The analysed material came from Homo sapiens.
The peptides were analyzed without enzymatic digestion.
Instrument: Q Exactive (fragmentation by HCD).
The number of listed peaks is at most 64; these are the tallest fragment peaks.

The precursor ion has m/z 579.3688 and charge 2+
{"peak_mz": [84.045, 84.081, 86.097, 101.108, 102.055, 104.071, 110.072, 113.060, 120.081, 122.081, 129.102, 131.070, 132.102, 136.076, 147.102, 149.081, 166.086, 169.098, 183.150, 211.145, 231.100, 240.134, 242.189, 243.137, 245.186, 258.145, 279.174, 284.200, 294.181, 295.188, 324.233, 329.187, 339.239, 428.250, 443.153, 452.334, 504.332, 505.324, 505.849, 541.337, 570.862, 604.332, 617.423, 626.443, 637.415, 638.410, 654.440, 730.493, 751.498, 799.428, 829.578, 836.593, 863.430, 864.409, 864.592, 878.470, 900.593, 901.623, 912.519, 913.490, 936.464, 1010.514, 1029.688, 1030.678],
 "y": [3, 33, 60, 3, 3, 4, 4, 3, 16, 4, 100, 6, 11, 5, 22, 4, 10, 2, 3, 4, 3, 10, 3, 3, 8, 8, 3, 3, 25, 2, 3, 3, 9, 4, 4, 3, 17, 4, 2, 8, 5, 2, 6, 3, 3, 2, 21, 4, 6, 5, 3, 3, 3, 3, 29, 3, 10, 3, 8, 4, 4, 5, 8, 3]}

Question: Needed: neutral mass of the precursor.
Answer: 1156.723 Da, the result of (m/z minus 1.00728) times 2.

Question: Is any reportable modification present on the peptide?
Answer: The answer is no.

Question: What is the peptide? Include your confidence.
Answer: KEAVILPIKF
Probability correct: 99%

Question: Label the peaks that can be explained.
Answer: 166.086: y(1), 294.181: y(2), 730.493: y(6), 900.593: y(8), 258.145: b(2), 428.250: b(4), 541.337: b(5), 240.134: b(2)-H2O, 101.108: a(1), 339.239: int PIK, 84.045: Imm-E-H2O, 84.081: Imm-K-NH3, 86.097: Imm-L/I, 102.055: Imm-E, 120.081: Imm-F

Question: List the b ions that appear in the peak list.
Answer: b2, b4 and b5.

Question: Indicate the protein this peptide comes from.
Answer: Vacuolar protein sorting-associated protein 4A (VPS4A, Q9UN37), residues 140 to 149; the same sequence is also encoded elsewhere (other genes: 1).

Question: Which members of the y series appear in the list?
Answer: y1, y2, y6 and y8.

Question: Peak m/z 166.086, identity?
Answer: Peak m/z 166.086 -> y(1): the last residue (F), charge 1+.